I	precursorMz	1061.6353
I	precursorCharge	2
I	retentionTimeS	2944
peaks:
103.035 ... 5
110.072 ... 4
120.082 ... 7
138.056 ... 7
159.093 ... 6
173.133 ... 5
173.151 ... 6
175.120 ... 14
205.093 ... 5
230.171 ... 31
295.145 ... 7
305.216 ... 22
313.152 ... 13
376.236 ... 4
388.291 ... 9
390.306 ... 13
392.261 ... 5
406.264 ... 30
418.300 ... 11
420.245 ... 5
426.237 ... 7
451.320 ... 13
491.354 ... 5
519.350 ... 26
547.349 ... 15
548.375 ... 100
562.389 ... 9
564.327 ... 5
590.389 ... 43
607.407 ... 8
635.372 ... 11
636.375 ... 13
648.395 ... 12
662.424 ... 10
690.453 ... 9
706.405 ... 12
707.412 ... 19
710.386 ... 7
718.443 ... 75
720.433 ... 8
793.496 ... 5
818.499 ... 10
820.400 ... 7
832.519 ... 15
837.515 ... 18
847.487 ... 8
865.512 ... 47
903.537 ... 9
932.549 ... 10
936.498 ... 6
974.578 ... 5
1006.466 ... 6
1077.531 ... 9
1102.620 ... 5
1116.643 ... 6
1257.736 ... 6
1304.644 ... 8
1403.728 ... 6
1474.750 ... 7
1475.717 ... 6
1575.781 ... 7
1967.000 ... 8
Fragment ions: 120.082 (immonium F), 305.216 (tag ion), 313.152 (internal-PNT), 406.264 (b1), 426.237 (internal-PNTL), 451.320 (y1), 491.354 (a2), 519.350 (b2), 548.375 (y2), 562.389 (a3), 590.389 (b3), 662.424 (y3), 690.453 (a4), 718.443 (b4), 832.519 (y5), 837.515 (a5), 847.487 (b5-18), 865.512 (b5), 1257.736 (y9)
Proposed peptide: [TMTpro]-TLAQFPNTLLGNPK[TMTpro]
Reliability: 99%
Explained intensity: 56%
Source protein: Potassium voltage-gated channel subfamily A member 1 (Kcna1, P16388)
Protein positions: 54-67
Protein's organism: Mus musculus
Residues the ladder does not order: P6-L9, L10-G11

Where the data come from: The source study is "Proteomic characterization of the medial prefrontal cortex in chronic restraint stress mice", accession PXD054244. Sample origin: Mus musculus. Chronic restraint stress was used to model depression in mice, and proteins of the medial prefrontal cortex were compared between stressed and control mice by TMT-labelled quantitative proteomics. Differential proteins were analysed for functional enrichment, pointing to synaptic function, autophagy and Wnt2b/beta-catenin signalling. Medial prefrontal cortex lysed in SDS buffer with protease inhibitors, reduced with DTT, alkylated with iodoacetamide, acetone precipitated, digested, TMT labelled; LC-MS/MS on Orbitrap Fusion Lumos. The sample: material: medial prefrontal cortex. Digestion of the proteins employed trypsin. Mass spectrometer used: Orbitrap Fusion Lumos.